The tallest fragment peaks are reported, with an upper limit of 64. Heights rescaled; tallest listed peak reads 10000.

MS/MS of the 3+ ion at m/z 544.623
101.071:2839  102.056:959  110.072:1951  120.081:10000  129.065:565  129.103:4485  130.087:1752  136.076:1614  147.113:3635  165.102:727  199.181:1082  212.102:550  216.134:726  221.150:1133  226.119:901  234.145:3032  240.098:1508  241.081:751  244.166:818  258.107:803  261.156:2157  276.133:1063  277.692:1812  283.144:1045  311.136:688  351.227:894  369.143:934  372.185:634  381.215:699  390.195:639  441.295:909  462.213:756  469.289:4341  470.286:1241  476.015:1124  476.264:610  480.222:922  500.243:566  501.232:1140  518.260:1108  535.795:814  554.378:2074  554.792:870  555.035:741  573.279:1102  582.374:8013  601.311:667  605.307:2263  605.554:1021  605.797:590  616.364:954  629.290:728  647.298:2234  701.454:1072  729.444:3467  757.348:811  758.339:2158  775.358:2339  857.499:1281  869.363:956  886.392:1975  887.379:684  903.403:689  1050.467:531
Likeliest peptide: GGRVVIFQQEQENK
How sure: 0.99
Modified residues: none
Chemical formula: C70H114N22O23
Explained intensity: 65%
Species: Mus musculus
Order not shown by the fragments: G1-V5
Peak labels: y1 at 147.113; y2 at 261.156; y3 at 390.195; y4 at 518.260; y5 at 647.298; y6 at 775.358; y7 at 903.403; b5 at 469.289; b6 at 582.374; b7 at 729.444; b8 at 857.499; y1-H2O at 129.103; y1-NH3 at 130.087; y3-H2O at 372.185; y4-H2O at 500.243; y4-NH3 at 501.232; y5-H2O at 629.290; y6-H2O at 757.348; y6-NH3 at 758.339; y7-NH3 at 886.392; y9-H2O²⁺ at 573.279; a5 at 441.295; a6 at 554.378; QE-H2O internal at 240.098; QE internal at 258.107; FQ internal at 276.133; imm(Q) at 101.071; imm(E) at 102.056; imm(F) at 120.081

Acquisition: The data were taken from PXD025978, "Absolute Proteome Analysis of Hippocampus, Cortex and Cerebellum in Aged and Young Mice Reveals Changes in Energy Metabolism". The sample comes from Mus musculus. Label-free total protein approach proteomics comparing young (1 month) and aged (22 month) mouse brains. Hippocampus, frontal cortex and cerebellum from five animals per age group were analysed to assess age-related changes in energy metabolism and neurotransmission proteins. Sample details: strain: C57BL/10J; extract: SDS lysate, MED FASP LysC and trypsin digest. Digestion enzyme: trypsin. Spectra were acquired by HCD fragmentation; the instrument was Q Exactive HF.